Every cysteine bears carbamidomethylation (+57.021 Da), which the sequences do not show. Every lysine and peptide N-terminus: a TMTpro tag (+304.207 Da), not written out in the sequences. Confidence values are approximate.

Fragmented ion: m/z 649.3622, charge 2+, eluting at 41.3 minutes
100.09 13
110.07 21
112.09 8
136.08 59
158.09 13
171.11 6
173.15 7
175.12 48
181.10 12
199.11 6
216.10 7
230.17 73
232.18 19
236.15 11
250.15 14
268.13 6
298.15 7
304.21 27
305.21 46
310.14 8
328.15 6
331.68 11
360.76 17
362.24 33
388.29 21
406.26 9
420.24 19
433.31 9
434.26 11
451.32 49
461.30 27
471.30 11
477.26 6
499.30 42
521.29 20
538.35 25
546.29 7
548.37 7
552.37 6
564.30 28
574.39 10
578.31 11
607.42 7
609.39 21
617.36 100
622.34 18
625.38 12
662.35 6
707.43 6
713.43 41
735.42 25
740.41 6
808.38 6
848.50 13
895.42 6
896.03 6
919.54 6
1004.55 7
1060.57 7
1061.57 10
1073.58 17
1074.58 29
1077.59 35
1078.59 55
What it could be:
  TDTLLAGM[Oxidation]R (fairly confident)
Mods: oxidation on M8
Monoisotopic mass: 1296.7032 Da
Cleavages seen: 7 of 8
Measured neutral mass: 1296.710 Da
Identified fragments: {"112.09": "imm(R-17)", "158.09": "y1-17", "175.12": "y1", "305.21": "intact tag", "406.26": "b1", "499.30": "y5-64", "521.29": "b2", "617.36": "p-64^2+", "622.34": "b3", "707.43": "a4", "713.43": "y7-64", "735.42": "b4", "848.50": "b5", "919.54": "b6"}

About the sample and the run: Taxon: Arabidopsis thaliana. Conditions of this sample: material: seedlings; medium: MS solid medium. Proteins were subjected to digestion with trypsin. Instrument: Q Exactive HF; fragmentation: HCD.